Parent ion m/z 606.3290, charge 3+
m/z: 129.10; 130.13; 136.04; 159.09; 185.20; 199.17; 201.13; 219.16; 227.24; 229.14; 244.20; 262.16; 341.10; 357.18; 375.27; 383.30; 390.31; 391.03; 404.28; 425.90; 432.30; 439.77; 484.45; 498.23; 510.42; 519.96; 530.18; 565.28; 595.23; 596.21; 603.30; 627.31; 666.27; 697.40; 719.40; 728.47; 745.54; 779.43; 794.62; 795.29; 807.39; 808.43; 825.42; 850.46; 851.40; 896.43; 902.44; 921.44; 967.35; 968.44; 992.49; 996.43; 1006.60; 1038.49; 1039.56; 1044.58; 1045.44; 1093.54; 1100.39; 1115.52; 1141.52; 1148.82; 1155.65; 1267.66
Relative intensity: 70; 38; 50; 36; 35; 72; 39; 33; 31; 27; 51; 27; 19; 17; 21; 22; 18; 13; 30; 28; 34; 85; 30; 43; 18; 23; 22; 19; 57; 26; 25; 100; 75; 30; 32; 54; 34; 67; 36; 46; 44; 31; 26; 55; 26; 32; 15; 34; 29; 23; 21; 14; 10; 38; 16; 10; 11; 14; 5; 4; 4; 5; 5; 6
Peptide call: RIIN(deam)EPTAAALAYGLDK 0.50; RIIN(deam)EPTAAAIAYGLDK 0.50
These differ only by I and L, which have the same mass.
Fragment ions under the best match:
262.16 y2
375.27 y3
432.30 y4
595.23 y5
666.27 y6
779.43 y7
390.31 y7++
850.46 y8
425.90 y8++
921.44 y9
992.49 y10
1093.54 y11
383.30 b3
498.23 b4
627.31 b5
825.42 b7
896.43 b8
967.35 b9
484.45 b9++
1038.49 b10
519.96 b10++
357.18 y3-H2O
807.39 b7-H2O
129.10 a1
603.30 b12-NH3++ or b12-H2O++
136.04 immonium Y
596.21 y5 M+1
851.40 y8 M+1
1039.56 b10 M+1

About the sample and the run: The peptides come from proteins digested with trypsin. Mass spectrometer: Orbitrap Fusion. Fragmentation method: HCD. The fragment scans are low resolution (about ±0.5 m/z).